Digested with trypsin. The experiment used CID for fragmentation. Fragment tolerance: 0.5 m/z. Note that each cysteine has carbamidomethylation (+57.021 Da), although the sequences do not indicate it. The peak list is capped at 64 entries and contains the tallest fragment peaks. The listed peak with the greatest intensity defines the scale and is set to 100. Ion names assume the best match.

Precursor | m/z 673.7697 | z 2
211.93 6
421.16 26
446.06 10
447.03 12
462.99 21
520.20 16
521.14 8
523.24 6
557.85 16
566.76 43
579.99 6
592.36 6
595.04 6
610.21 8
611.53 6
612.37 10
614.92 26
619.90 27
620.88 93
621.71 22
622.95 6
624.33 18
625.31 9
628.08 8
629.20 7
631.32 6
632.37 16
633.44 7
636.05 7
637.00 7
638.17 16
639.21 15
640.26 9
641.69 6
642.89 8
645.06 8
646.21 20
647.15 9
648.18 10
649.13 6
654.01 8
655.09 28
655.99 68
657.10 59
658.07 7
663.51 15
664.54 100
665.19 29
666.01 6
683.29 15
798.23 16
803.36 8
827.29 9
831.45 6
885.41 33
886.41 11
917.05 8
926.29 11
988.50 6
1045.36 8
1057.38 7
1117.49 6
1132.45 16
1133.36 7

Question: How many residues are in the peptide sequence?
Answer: Residues: 11.

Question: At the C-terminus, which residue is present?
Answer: Arginine (R).

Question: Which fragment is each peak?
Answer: y3 +MDR at 421.16, y4 +V at 520.20, y5 +Y at 683.29, y6 +D at 798.23, y7 +S at 885.41, y8 +C at 1045.36, y8 2+ at 523.24, y9 +S at 1132.45, y9 2+ at 566.76, y10 2+ +D at 624.33, b7 at 827.29, b8 +V at 926.29, b9 +M at 1057.38, y9-H2O 2+ at 557.85, b6-H2O at 646.21, prec-H2O 2+ at 664.54, b6-H2O isotope at 647.15, y7 isotope at 886.41, y9 isotope at 1133.36

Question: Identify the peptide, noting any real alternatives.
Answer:
1. VDSCSDYVMDR: high

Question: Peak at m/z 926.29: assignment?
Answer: m/z 926.29 is b8: the first 8 residues (VDSCSDYV), charge 1+.